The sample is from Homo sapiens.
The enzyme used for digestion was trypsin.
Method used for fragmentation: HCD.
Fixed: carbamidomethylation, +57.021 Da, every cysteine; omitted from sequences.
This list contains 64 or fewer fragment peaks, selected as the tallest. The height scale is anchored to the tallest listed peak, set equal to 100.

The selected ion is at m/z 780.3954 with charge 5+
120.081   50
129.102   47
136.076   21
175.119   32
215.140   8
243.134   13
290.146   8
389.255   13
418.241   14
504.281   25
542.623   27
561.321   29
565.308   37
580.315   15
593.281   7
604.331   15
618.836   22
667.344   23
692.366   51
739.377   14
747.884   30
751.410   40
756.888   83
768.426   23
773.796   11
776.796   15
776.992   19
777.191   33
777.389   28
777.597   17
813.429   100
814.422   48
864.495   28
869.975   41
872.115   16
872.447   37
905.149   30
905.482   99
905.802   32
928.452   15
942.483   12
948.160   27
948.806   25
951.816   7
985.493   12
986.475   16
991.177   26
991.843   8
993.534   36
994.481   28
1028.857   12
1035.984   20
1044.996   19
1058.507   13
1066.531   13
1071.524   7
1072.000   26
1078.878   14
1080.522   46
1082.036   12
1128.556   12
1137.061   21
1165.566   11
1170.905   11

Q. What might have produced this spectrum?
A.
1. KLFDYFNQEVFRDNNGTALLEFDKELSVFKDR - very high

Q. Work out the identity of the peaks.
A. 813.429: y13++, 905.482: y15++, 756.888: y12++, 692.366: y11++, 120.081: F immonium, 814.422: b6, 1080.522: b18++, 869.975: y14++, 751.410: y6, 565.308: y4, 872.447: y22+++ isotope, 993.534: y8, 777.191: prec-NH3^5 isotope, 175.119: y1, 905.149: y23+++, 747.884: y12-H2O++, 561.321: y9++, 994.481: b16++, 777.389: prec-NH3^5 2nd isotope, 864.495: y7, 948.160: y24+++, 542.623: y13+++, 1072.000: b18-NH3++, 504.281: b4, 667.344: b5, 618.836: y10++, 1137.061: b19++, 136.076: Y immonium, 1035.984: b17-H2O++, 1044.996: b17++, 776.992: prec-NH3^5, 872.115: y22+++, 776.796: prec-H2O^5, 928.452: b7, 580.315: y14+++, 1078.878: b27+++, 418.241: y3, 243.134: internal-LE, 389.255: b3, 1028.857: y26+++, 1128.556: b19-NH3++, 215.140: internal-LE-CO, 290.146: y2, 1071.524: b18-H2O++, 593.281: b9++

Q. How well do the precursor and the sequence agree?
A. m/z calculated: 780.3947. Resulting error: +0.8 ppm.

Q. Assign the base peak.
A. The peak at m/z 813.429 is the ion y13++, which here means the last 13 residues (LEFDKELSVFKDR), charge 2+.

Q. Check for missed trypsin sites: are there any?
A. Yes, 4; the enzyme did not cut after K1, R12, K24 and K30.

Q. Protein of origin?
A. Inositol polyphosphate-5-phosphatase A (INPP5A, Q14642), residues 284 to 315.